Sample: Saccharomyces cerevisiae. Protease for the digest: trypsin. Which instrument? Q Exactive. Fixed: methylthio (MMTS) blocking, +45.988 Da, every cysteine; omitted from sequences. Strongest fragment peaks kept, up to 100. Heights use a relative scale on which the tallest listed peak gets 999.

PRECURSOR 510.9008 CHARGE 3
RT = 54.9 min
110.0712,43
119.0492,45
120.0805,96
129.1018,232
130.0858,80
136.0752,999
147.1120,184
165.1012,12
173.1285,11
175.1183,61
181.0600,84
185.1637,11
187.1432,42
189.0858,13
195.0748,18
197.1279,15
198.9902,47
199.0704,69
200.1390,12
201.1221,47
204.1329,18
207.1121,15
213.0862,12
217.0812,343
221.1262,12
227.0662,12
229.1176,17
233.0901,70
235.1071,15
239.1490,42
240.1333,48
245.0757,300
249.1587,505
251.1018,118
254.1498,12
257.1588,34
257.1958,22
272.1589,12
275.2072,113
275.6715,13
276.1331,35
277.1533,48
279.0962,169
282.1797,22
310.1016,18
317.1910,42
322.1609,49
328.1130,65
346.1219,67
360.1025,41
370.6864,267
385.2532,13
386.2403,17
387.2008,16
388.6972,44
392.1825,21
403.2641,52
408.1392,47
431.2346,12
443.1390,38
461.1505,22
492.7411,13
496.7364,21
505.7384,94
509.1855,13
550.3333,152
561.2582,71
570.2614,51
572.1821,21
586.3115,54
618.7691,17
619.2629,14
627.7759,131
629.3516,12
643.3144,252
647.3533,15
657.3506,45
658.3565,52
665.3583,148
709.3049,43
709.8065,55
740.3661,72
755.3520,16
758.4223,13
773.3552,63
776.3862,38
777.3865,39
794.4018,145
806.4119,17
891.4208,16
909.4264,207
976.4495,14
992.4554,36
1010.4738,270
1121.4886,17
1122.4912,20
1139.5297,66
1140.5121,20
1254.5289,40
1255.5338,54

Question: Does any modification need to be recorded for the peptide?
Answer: No, none to report.

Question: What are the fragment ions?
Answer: 147.1120 y1, 275.2072 y2, 403.2641 y3, 550.3333 y4, 275.6715 y4 2+, 665.3583 y5, 794.4018 y6, 909.4264 y7, 1010.4738 y8, 505.7384 y8 2+, 1139.5297 y9, 570.2614 y9 2+, 1254.5289 y10, 627.7759 y10 2+, 709.3049 y11 2+, 277.1533 b2, 392.1825 b3, 129.1018 y1-H2O, 130.0858 y1-NH3, 257.1958 y2-H2O, 385.2532 y3-H2O, 386.2403 y3-NH3, 647.3533 y5-H2O, 776.3862 y6-H2O, 388.6972 y6-H2O 2+, 891.4208 y7-H2O, 992.4554 y8-H2O, 496.7364 y8-H2O 2+, 1122.4912 y9-NH3, 561.2582 y9-H2O 2+, 618.7691 y10-H2O 2+, 619.2629 y10-NH3 2+, 249.1587 a2, 189.0858 internal TD-CO, 199.0704 internal TD-H2O, 217.0812 internal TD, 227.0662 internal DE-H2O, 245.0757 internal DE, 251.1018 internal YD-CO, 257.1588 internal QK, 276.1331 internal FQ, 279.0962 internal YD, 328.1130 internal DET-H2O, 346.1219 internal DET, 360.1025 internal DED, 408.1392 internal YDE, 461.1505 internal DETD, 509.1855 internal YDET, 120.0805 imm F, 136.0752 imm Y, 709.8065 y11 2+ isotope, 1255.5338 y10 isotope

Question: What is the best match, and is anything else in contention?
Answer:
1. LYDETDEDFQKK: good

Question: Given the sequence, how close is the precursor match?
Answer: Theory gives m/z 510.9035; the error is then -5.2 ppm.

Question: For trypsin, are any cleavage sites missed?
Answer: Missed cleavage count: 1; located after K11.